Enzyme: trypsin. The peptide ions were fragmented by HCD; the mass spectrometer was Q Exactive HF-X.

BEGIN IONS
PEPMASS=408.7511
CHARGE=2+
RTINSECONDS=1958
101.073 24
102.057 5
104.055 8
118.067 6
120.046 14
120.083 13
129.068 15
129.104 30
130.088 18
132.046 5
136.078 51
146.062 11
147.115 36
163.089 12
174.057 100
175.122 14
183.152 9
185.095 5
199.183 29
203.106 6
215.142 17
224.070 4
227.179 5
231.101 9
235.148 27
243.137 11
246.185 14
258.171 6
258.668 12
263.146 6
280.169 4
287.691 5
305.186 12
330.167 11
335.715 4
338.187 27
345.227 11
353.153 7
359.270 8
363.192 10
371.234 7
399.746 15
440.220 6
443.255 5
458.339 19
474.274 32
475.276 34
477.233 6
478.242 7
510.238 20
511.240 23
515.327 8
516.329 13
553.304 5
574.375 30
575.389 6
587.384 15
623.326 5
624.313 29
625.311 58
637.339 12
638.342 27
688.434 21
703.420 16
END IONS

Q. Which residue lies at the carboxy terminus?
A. K, that is, lysine.

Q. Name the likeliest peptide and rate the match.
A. GATEVIVK - 99%

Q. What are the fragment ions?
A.
a_2	101.073
immonium E	102.057
b_2	129.068
y_1-H2O	129.104
y_1-NH3	130.088
y_1	147.115
y_2	246.185
y_6-H2O++	335.715
y_3	359.270
y_7-H2O++	371.234
precursor-H2O++	399.746
b_5-H2O	440.220
y_4	458.339
b_6-H2O	553.304
y_5	587.384
y_6	688.434

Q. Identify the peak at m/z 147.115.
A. Peak m/z 147.115 -> y_1: the last residue (K), charge 1+.

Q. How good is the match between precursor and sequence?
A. The m/z calculates to 408.7449, so the error is +15.1 ppm.